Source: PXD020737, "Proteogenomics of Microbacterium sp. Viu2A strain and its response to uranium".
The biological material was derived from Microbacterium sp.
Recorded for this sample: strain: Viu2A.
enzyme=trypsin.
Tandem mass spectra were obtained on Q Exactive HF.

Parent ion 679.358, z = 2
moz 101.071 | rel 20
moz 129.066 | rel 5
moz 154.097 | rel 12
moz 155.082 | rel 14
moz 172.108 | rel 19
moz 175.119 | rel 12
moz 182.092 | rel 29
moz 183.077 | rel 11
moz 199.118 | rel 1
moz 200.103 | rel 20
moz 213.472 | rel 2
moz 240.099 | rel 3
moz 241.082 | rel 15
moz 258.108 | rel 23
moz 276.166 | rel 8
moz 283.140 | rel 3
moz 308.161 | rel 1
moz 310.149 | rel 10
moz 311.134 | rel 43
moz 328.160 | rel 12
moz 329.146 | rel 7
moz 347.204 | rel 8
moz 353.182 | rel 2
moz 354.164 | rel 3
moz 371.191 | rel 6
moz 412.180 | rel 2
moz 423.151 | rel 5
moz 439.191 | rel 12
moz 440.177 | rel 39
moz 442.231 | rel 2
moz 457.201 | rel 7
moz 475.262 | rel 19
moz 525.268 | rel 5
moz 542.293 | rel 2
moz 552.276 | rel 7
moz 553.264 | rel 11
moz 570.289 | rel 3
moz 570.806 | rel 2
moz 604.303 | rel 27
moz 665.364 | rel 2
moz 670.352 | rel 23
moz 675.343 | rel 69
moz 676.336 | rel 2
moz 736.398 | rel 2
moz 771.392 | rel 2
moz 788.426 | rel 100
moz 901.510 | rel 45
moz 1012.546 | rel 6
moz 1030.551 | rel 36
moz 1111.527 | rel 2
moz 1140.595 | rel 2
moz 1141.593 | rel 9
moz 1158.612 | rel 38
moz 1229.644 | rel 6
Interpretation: QAQEILAEQATR (0.99)
Modified residues: none
Calculated mass: 1356.6997 Da
Backbone bonds with an ion: 11 of 11
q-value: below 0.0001
Residues the ladder does not order: none
Explained peaks: 788.426 = y7, 675.343 = y6, 901.510 = y8, 311.134 = b3-NH3, 440.177 = b4-NH3, 1158.612 = y10, 1030.551 = y9, 182.092 = b2-H2O, 604.303 = y5, 258.108 = int QE, 670.352 = precursor-H2O++, 101.071 = a1, 200.103 = b2, 475.262 = y4, 172.108 = a2, 439.191 = b4-H2O, 328.160 = b3, 175.119 = y1, 183.077 = b2-NH3, 553.264 = b5-NH3, 310.149 = b3-H2O, 1141.593 = y10-NH3, 347.204 = y3, 276.166 = y2, 552.276 = b5-H2O, 457.201 = b4, 329.146 = int AQE, 371.191 = int QEI, 1229.644 = y11, 1012.546 = y9-H2O, 570.289 = b5, 240.099 = int QE-H2O, 736.398 = b7-H2O, 353.182 = int QEI-H2O, 542.293 = a5, 570.806 = y10-H2O++, 1140.595 = y10-H2O, 442.231 = int AQEI, 771.392 = y7-NH3, 665.364 = b6-H2O